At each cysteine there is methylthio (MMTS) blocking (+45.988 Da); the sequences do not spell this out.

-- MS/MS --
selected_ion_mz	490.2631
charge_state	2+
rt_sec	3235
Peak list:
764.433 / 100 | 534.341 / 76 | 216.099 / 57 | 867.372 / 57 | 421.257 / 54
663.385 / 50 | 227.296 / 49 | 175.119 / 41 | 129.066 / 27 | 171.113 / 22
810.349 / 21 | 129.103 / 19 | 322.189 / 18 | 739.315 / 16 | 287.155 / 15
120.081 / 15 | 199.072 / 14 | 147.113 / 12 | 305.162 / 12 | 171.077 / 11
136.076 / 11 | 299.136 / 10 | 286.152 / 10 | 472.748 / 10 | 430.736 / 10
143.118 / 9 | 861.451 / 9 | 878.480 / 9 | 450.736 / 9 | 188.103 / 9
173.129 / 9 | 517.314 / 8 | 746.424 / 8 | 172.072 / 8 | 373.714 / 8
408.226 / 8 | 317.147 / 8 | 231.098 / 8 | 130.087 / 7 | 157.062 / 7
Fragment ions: 175.12 = y1 +R | 322.19 = y2 +F | 421.26 = y3 +V | 534.34 = y4 +I | 663.39 = y5 +E | 764.43 = y6 +T | 878.48 = y7 +N | 216.10 = b2 +TN | 317.15 = b3 +T | 305.16 = y2-17 | 517.31 = y4-17 | 746.42 = y6-18 | 373.71 = y6-18^2 | 861.45 = y7-17 | 430.74 = y7-18^2 | 199.07 = b2-17 | 299.14 = b3-18 | 188.10 = a2 | 231.10 = int. TE | 120.08 = imm. F
Match: TNTEIVFR (0.99)
Calculated mass: 978.5134 Da; Share of listed intensity explained: 61%; Cleavages seen: 7 of 7; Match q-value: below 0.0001; Measured neutral mass: 978.512 Da; Residues the ladder does not order: none

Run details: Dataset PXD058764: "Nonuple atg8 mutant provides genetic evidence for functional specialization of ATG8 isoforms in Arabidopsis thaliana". The sample is from Arabidopsis thaliana. The study tests whether the nine ATG8 isoforms of Arabidopsis thaliana have specialised functions, using a nonuple atg8 mutant complemented with single isoforms. Proximity labelling proteomics (TurboID fused to ATG8A or ATG8H, with TurboID alone as control) in seedlings under nitrogen starvation or control medium identifies isoform-specific interactors. Recorded for this sample: strain: Col-0; material: seedlings, 7-day-old; extract: streptavidin pull-down of biotinylated proteins, on-bead trypsin digest. Protease used: trypsin. Instrument = Orbitrap Exploris 480; fragmentation = HCD.